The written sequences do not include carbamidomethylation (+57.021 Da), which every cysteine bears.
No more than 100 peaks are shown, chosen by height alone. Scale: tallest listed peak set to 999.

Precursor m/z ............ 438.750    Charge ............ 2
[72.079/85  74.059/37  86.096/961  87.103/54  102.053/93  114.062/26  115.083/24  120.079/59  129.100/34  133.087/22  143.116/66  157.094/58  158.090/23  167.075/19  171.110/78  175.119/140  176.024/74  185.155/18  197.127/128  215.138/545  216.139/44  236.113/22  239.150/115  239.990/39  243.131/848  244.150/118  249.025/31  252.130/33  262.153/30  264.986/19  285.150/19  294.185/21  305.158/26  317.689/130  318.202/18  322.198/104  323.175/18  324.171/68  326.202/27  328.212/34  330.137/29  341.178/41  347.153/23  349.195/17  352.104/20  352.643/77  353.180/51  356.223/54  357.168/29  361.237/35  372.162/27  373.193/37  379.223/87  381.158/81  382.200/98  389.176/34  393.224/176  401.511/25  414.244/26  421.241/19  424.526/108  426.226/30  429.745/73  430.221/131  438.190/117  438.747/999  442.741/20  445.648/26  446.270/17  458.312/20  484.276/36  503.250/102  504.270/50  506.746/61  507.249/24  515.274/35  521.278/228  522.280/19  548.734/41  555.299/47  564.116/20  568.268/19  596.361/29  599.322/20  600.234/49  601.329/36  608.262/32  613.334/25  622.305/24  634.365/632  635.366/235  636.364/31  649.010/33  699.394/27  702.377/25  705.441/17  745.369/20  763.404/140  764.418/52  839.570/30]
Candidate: LELQAFR
Certainty: 95%
Competing matches: n/a
Modifications: none
Molecular formula: C40H65N11O11
Explained intensity: 61%
Cleavages seen: 5 of 6
Species: Haloferax mediterranei
Neutral mass: 875.485 Da
Order not fixed by the main ion series: A5-F6
Fragment assignments: 86.096: Imm-L/I, 120.079: Imm-F, 158.090: y1-NH3, 175.119: y1, 215.138: a2, 243.131: b2, 305.158: y2-NH3, 317.689: y5^2, 356.223: b3, 382.200: y6^2, 393.224: y3, 429.745: prec-H2O^2, 438.747: prec^2, 484.276: b4, 521.278: y4, 522.280: y4 M+1, 634.365: y5, 635.366: y5 M+1, 636.364: y5 M+2, 702.377: b6, 763.404: y6

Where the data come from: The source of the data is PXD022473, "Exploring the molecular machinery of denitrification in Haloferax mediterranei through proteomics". The sample was taken from Haloferax mediterranei ATCC 33500. The study characterises the membrane proteome of the haloarchaeon Haloferax mediterranei grown anaerobically with nitrate (denitrifying conditions). Membranes were solubilised with Triton X-100 into micelles, which were enriched for denitrification enzymes by two anion-exchange chromatography steps, and the crude extract and eluates were analysed by LC-MS/MS. Proteins were proteolysed with trypsin. Tandem mass spectra were obtained by CID.